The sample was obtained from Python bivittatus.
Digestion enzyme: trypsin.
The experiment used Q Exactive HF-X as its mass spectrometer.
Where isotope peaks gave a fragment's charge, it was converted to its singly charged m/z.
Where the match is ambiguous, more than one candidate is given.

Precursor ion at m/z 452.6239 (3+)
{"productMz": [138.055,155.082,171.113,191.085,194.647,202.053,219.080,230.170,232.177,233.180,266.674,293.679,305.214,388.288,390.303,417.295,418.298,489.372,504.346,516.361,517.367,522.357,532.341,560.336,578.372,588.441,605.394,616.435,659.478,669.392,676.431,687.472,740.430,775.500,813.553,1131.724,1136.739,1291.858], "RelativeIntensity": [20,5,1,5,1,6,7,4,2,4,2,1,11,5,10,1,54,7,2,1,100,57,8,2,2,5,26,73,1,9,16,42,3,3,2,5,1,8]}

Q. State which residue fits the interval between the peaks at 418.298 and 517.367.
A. gap=99.069; residue=valine (V); residue mass=99.068

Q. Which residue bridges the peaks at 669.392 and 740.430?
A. Measured gap 71.038 versus residue mass 71.037: a match to alanine (A).

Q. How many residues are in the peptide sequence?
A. Length: 7 residues.

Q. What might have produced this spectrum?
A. (+304.21)-LVVAM(+15.99)AK(+304.21)
Match confidence: 0.99

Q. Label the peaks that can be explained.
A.
171.113	internal VA
191.085	internal AM(+15.99)-CO
219.080	internal AM(+15.99)
305.214	intact tag
390.303	a1+
418.298	b1+
489.372	a2+
504.346	y2-H2O+
517.367	b2+
522.357	y2+
588.441	a3+
605.394	y3-CH4SO+
616.435	b3+
659.478	a4+
669.392	y3+
676.431	y4-CH4SO+
687.472	b4+
740.430	y4+
775.500	y5-CH4SO+

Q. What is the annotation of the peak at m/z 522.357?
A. m/z 522.357 is due to y2+, that is, the last 2 residues (AK), charge 1+.

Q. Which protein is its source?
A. Enoyl-CoA hydratase, mitochondrial (ECHS1, A0A9F2Q4D5), residues 208 to 214.

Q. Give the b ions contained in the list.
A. b1, b2, b3 and b4.

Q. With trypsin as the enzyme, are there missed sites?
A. No site was missed.